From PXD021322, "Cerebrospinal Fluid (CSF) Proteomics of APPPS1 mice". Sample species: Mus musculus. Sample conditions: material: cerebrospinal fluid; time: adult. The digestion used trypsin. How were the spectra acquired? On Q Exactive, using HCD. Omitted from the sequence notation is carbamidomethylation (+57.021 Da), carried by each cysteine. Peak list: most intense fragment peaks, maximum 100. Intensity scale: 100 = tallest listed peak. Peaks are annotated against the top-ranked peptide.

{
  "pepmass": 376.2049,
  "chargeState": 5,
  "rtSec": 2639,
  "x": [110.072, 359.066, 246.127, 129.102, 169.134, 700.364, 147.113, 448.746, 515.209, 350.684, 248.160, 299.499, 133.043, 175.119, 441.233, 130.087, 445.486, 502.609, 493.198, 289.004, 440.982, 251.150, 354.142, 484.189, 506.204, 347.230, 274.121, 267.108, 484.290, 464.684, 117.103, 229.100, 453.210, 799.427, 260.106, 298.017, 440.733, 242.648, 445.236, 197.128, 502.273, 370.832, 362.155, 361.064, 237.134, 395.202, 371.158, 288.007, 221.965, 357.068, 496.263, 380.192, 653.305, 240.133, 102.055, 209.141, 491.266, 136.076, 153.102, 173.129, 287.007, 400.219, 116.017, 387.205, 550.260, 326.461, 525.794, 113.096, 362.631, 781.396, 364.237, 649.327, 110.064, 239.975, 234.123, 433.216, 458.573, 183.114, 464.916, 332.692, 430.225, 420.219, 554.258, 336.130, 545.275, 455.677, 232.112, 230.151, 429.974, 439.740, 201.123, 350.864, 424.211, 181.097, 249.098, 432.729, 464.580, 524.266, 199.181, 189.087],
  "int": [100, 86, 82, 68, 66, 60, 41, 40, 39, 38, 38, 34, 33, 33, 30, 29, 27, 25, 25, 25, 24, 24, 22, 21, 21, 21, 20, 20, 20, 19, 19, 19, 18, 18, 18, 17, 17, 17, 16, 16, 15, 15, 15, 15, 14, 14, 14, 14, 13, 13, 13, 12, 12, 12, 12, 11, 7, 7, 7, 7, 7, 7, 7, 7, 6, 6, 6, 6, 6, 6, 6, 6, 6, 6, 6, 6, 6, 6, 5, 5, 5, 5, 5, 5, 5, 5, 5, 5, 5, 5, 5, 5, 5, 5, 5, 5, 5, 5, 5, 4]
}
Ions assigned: y1+ +K = 147.113; y2+ +T = 248.160; y3+ +V = 347.230; y4+ +H = 484.290; y4++ = 242.648; y6+ +SE = 700.364; y6++ = 350.684; y6+++ = 234.123; y7+ +V = 799.427; y7++ = 400.219; y8++ +P = 448.746; y8+++ = 299.499; y12+++ = 464.580; y13+++ +L = 502.273; b2+ +VC = 260.106; b8++ = 491.266; y1-H2O+ = 129.102; y1-NH3+ = 130.087; y2-H2O+ = 230.151; y8-H2O++ = 439.740; a2+ = 232.112; internal SEH-H2O = 336.130; internal SEH = 354.142; internal LLH = 364.237; internal LHE = 380.192; internal CLL = 387.205; internal HEK = 395.202; internal VSEH = 453.210; internal CLLH = 524.266; internal PVSEH = 550.260; internal PVSEHV = 649.327; immonium E = 102.055; immonium H = 110.072; immonium C(cam) = 133.043; y12+++ iso1 = 464.916; y13+++ iso1 = 502.609
Candidate: VCLLHEKTPVSEHVTK (almost certain)
PTMs: only the fixed ones; Precursor mass error: +0.2 ppm; Explained intensity: 44%; Bonds covered: 10 of 15; Protein's organism: Mus musculus; Precursor neutral mass: 1875.988 Da